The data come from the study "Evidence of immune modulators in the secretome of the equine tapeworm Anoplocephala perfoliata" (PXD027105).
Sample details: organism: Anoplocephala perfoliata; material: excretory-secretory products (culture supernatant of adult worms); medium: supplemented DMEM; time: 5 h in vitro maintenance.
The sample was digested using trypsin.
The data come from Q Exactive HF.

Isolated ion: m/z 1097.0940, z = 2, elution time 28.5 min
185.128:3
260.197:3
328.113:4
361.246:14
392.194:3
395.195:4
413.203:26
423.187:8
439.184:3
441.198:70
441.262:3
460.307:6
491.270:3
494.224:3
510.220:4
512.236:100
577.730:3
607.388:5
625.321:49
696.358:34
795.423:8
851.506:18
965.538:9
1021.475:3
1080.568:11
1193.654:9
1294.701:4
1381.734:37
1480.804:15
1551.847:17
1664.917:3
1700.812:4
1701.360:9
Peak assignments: {"y2 +LK": 260.197, "y3 +T": 361.246, "y4 +V": 460.307, "y5 +F": 607.388, "y7 +PF": 851.506, "y8 +N": 965.538, "y9 +D": 1080.568, "y10 +L": 1193.654, "y11 +T": 1294.701, "y12 +S": 1381.734, "y13 +V": 1480.804, "y14 +A": 1551.847, "y15 +L": 1664.917, "b3-NH3": 328.113, "b4-NH3": 441.198, "b5-NH3": 512.236, "b6-NH3": 625.321, "b7-NH3": 696.358, "b8-NH3": 795.423, "int(LA)": 185.128, "int(PFF)": 392.194}
Possible identities:
  QDTLALAVSTLDNPFFVTLK - 99%
Mass error: +0.3 ppm | Explained intensity: 86% | Backbone bonds with an ion: 13 of 19 | Order taken from the database: Q1-A5, P14-F15, L19-K20